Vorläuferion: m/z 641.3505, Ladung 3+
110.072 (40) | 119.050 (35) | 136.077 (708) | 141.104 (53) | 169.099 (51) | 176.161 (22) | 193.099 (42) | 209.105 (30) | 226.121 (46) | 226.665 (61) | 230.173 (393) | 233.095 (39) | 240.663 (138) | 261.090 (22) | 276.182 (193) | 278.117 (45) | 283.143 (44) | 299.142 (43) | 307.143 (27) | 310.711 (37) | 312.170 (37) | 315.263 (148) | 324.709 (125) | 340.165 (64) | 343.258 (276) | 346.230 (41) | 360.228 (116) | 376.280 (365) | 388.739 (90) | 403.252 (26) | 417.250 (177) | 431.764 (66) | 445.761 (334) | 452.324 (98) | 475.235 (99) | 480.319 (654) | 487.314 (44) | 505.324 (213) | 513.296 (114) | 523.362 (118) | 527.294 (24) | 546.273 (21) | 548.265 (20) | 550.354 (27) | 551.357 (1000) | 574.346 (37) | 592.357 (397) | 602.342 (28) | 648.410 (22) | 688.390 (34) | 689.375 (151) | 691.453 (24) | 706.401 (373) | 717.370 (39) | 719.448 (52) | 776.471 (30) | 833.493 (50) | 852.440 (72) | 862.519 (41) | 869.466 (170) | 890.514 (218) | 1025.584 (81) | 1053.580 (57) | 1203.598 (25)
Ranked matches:
- [+229.1629]-IHAPAGGGYYNSEK[+229.1629]: 99%
PTMs: a TMT 6/10/11-plex tag on the N-terminus and a TMT 6/10/11-plex tag on K14
Monoisotopic mass: 1921.0100 Da
Mass error: +10.2 ppm
Share of listed intensity explained: 90%
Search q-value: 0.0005
Source protein: Ubiquitin-associated-domain-containing protein (Dhaf_2232, B8FSQ4)
Protein positions: 46-59
Order not shown by the fragments: none
Peak assignments: 110.072 Imm-H, 136.077 Imm-Y, 141.104 internal AP-CO, 169.099 internal AP, 209.105 internal HA, 226.121 internal PAG, 230.173 whole tag, 240.663 b2^2+, 276.182 b3^2+, 278.117 internal YN, 283.143 internal PAGG, 315.263 a1, 324.709 b4^2+, 340.165 internal PAGGG, 343.258 b1, 360.228 b5^2+, 376.280 y1, 388.739 b6^2+, 417.250 b7^2+, 445.761 b8^2+, 452.324 a2, 480.319 b2, 487.314 y2-H2O, 505.324 y2, 523.362 a3, 527.294 b9^2+, 551.357 b3, 574.346 y3-H2O, 592.357 y3, 648.410 b4, 688.390 y4-H2O, 689.375 y4-NH3, 691.453 a5, 706.401 y4, 719.448 b5, 776.471 b6, 833.493 b7, 852.440 y5-NH3, 862.519 a8, 869.466 y5, 890.514 b8, 1025.584 a9, 1053.580 b9, 1203.598 y9

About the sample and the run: The analysed material came from Desulfitobacterium hafniense DCB-2. Recorded for this sample: strain: DCB-2; material: cells; extract: OFF-Gel peptide fraction; fraction: 09. Peptides were produced with trypsin as the protease. Mass spectrometer: Orbitrap Fusion Lumos. Fragmentation method: HCD.